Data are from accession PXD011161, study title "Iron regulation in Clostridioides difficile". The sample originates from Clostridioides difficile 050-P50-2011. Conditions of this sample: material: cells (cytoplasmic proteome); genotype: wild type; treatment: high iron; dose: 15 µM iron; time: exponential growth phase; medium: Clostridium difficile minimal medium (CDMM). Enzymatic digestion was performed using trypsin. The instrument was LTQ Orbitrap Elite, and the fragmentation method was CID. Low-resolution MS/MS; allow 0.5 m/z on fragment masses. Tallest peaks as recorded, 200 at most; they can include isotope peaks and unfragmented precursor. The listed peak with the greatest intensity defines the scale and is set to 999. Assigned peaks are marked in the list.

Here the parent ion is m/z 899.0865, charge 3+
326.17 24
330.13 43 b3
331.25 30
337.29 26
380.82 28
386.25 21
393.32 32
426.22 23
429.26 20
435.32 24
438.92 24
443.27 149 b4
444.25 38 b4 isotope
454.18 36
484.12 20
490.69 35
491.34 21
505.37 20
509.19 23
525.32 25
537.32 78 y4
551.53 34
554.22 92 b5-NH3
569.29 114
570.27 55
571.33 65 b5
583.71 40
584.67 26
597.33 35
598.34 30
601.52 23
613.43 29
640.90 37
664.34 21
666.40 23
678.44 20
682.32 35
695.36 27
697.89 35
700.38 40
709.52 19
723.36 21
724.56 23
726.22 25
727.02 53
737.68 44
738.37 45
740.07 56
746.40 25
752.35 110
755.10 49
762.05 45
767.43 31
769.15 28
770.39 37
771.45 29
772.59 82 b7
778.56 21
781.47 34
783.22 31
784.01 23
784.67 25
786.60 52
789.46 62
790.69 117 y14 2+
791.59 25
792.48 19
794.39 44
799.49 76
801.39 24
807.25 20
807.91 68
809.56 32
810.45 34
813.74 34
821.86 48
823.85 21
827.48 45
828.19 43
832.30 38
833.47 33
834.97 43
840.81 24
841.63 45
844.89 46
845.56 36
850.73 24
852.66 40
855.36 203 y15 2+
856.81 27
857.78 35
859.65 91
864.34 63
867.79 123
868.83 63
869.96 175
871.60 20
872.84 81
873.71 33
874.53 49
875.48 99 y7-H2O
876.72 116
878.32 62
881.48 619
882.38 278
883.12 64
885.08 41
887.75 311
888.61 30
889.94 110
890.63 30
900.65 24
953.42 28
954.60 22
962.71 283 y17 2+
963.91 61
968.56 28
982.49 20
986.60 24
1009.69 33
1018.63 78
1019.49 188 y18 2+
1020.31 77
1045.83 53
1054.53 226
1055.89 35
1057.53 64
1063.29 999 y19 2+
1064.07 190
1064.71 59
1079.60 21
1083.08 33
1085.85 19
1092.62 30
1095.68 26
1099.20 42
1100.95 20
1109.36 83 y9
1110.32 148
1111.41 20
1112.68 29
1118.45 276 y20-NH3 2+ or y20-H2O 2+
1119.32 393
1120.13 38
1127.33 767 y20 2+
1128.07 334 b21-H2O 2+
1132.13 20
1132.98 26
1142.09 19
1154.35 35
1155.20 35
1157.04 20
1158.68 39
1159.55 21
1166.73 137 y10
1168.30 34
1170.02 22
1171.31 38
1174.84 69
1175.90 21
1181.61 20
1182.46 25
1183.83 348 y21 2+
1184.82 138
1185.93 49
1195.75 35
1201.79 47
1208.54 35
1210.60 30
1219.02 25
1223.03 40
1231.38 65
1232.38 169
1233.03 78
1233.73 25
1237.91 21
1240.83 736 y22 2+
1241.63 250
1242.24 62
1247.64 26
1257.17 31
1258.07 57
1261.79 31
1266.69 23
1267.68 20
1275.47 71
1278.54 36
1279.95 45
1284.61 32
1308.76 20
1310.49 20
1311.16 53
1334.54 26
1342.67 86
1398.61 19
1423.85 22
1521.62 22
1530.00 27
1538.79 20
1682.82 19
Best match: SQNLQSNNTEGENLGESDIKNFEK, probability 99%
Modified residues: none
Elemental formula: C110H175N33O46
Theoretical neutral mass: 2694.2369 Da
Precursor mass error: +0.3 ppm
Explained intensity: 36%
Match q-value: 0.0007
Observed mass: 2694.238 Da